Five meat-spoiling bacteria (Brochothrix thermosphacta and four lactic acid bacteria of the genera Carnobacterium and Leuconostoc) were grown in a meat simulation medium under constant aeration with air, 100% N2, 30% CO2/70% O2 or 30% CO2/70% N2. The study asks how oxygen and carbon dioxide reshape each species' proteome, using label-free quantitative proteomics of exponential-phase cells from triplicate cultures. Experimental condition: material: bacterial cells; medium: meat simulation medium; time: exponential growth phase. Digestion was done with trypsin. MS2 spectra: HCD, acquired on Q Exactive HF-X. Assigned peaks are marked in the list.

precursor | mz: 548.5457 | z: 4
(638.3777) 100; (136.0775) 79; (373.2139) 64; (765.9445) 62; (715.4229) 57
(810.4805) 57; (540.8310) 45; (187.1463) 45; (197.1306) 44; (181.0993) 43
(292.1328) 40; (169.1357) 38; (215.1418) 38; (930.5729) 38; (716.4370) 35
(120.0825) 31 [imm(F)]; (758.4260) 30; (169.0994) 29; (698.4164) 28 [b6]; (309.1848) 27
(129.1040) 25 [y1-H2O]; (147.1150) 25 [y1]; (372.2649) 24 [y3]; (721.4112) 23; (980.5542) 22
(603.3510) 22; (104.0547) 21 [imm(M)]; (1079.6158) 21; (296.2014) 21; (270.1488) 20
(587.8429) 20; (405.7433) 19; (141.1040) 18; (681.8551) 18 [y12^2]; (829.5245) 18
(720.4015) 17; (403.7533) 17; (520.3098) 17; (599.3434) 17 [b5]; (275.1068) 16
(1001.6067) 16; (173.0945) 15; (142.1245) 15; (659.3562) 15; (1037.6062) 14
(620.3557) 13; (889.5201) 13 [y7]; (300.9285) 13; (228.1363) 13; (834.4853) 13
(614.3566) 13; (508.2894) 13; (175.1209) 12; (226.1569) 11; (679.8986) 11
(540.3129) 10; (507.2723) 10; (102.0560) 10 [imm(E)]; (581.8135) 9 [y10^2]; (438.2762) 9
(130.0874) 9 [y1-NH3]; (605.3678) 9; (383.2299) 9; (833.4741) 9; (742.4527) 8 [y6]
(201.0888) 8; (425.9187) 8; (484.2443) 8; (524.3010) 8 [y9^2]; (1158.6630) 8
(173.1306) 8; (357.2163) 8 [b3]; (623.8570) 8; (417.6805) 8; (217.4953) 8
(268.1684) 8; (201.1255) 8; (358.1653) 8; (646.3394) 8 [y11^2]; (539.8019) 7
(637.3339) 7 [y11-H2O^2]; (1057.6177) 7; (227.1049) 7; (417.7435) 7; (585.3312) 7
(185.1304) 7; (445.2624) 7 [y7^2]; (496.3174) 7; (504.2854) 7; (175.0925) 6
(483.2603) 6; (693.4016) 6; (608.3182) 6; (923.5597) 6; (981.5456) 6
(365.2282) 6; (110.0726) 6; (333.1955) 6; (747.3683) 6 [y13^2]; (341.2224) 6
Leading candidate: LKDLEVMAEDGTFEQLPKK
How sure: 0.90
Mods: none; Elemental formula: C97H159N23O32S; Intensity explained: 15%; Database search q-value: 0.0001; Neutral mass: 2190.154 Da; Residues whose order the peaks leave open: L1-D3, L4-E5, G11-T12, E14-L16, P17-K18